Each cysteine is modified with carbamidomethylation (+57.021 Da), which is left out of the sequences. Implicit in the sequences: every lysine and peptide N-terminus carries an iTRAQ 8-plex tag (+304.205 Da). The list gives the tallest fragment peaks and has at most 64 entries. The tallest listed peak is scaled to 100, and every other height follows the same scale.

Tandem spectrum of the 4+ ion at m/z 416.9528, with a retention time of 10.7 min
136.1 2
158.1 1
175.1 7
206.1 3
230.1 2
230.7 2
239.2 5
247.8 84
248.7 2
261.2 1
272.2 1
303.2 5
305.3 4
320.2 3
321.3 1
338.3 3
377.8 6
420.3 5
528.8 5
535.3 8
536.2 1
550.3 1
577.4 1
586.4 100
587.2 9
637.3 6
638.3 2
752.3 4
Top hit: DDYSRDDYRR, confident
Mods: only the fixed ones
Chemical formula: C62[13C]7H105N22[15N]O25
Matched intensity: 81%
Protein match: Eukaryotic translation initiation factor 4B (Eif4b, Q5RKG9)
Residues: 314-323
Order taken from the database: Y3-D6, Y8-R9
Identified fragments:
136.1 2 imm. Y
158.1 1 unassigned
175.1 7 y_1
206.1 3 unassigned
230.1 2 unassigned
230.7 2 unassigned
239.2 5 unassigned
247.8 84 y_3(2+)
248.7 2 unassigned
261.2 1 unassigned
272.2 1 unassigned
303.2 5 unassigned
305.3 4 y_4(2+)
320.2 3 unassigned
321.3 1 unassigned
338.3 3 unassigned
377.8 6 y_8(3+)
420.3 5 b_1
528.8 5 b_6(2+)
535.3 8 b_2
536.2 1 b_2 M+1
550.3 1 unassigned
577.4 1 unassigned
586.4 100 b_7(2+)
587.2 9 unassigned
637.3 6 unassigned
638.3 2 unassigned
752.3 4 unassigned

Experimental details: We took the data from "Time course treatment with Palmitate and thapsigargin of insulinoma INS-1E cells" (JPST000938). The sample is from Rattus rattus. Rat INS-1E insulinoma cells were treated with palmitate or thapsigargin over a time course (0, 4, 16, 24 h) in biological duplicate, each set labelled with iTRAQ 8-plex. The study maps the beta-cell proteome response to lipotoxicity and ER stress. Sample details: material: INS-1E insulinoma cells; strain: INS-1E. Peptides were produced with trypsin as the protease. Measured on LTQ Orbitrap Velos (CID). Expect fragment mass errors of up to 0.5 m/z.